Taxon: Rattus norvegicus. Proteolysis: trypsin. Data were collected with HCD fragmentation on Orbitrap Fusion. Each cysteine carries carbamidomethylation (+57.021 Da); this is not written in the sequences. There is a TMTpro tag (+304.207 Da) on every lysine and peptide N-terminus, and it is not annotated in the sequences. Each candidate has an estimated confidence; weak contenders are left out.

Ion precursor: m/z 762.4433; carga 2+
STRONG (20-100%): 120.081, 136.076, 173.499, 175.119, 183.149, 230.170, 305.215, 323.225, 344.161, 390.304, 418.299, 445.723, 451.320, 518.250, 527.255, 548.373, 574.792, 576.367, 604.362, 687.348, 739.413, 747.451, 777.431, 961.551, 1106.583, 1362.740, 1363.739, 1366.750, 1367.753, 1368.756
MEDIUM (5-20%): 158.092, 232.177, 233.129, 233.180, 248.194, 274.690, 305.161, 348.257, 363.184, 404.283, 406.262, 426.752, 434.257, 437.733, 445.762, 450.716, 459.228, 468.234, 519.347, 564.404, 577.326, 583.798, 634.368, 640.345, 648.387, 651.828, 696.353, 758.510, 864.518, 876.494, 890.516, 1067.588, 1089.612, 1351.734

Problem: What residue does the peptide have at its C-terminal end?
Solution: Arginine (R)

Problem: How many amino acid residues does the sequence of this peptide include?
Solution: Residue count: 10.

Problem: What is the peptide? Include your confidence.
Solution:
- ITEEIAQIFR: 0.99

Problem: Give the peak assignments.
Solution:
m/z 120.081: F immonium
m/z 158.092: y(1)-NH3
m/z 175.119: y(1)
m/z 305.161: y(2)-NH3
m/z 305.215: tag ion
m/z 390.304: a(1)
m/z 418.299: b(1)
m/z 519.347: b(2)
m/z 634.368: y(5)
m/z 648.387: b(3)
m/z 747.451: y(6)
m/z 777.431: b(4)
m/z 876.494: y(7)
m/z 890.516: b(5)
m/z 961.551: b(6)
m/z 1089.612: b(7)
m/z 1106.583: y(9)